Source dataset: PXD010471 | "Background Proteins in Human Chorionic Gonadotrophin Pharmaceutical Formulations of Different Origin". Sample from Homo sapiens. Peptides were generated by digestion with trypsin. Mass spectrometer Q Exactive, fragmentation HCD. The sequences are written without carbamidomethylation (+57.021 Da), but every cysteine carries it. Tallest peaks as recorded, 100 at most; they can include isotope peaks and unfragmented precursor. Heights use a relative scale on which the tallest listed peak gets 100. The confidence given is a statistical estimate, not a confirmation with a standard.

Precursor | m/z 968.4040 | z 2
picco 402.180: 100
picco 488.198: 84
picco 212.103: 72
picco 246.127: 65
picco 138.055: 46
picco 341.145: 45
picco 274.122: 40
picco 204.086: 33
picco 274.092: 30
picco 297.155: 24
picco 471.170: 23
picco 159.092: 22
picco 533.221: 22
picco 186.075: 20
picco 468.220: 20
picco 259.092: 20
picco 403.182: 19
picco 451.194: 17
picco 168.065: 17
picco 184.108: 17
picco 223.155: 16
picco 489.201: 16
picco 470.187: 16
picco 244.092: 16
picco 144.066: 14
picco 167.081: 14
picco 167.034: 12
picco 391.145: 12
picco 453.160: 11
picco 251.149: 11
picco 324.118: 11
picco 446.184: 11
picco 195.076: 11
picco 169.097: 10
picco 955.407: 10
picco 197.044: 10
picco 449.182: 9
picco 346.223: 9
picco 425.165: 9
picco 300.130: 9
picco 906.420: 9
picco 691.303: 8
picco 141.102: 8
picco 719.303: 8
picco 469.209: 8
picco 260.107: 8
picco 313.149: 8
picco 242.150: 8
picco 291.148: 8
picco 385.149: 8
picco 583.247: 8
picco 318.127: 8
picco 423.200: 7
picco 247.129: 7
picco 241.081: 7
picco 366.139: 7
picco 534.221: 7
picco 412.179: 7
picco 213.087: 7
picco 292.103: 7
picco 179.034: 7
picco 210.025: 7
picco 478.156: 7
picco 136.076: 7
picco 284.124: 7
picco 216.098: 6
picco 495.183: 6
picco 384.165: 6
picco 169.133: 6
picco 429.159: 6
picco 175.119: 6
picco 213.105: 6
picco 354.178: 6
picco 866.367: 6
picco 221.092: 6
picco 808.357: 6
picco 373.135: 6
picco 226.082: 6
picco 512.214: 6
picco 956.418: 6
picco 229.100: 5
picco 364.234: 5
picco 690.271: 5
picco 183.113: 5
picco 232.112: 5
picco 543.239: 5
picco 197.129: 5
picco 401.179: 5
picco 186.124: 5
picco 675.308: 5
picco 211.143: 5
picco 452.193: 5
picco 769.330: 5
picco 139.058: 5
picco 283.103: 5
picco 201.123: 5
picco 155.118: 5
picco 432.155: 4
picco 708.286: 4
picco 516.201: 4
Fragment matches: 391.145 (y_3 +NEE); 488.198 (y_4 +P); 955.407 (y_9); 274.122 (b_2 +CI); 402.180 (b_3 +Q); 533.221 (b_4 +M); 719.303 (b_5 +W); 866.367 (b_6 +F); 259.092 (y_2-H2O); 373.135 (y_3-H2O); 470.187 (y_4-H2O); 471.170 (y_4-NH3); 384.165 (b_3-H2O); 385.149 (b_3-NH3); 246.127 (a_2); 691.303 (a_5); 284.124 (int(DPA)); 297.155 (int(PAQ)); 300.130 (int(QGN)); 341.145 (int(PNE)); 354.178 (int(PAQG)); 412.179 (int(DPAQ)); 446.184 (int(QMW)); 449.182 (int(WFD)); 468.220 (int(PAQGN)); 159.092 (immonium W); 247.129 (a_2 isotope); 403.182 (b_3 isotope); 489.201 (y_4 isotope); 534.221 (b_4 isotope); 956.418 (y_9 isotope)
Sequences that fit:
  CIQMWFDPAQGNPNEE (0.99)
Chemical formula: C83H118N22O28S2 | Monoisotopic mass: 1934.7927 Da | Error: +0.4 ppm | Explained intensity: 48% | Backbone bonds with an ion: 8 of 15 | Source protein: Folate receptor alpha (FOLR1, P15328) | Neutral mass: 1934.793 Da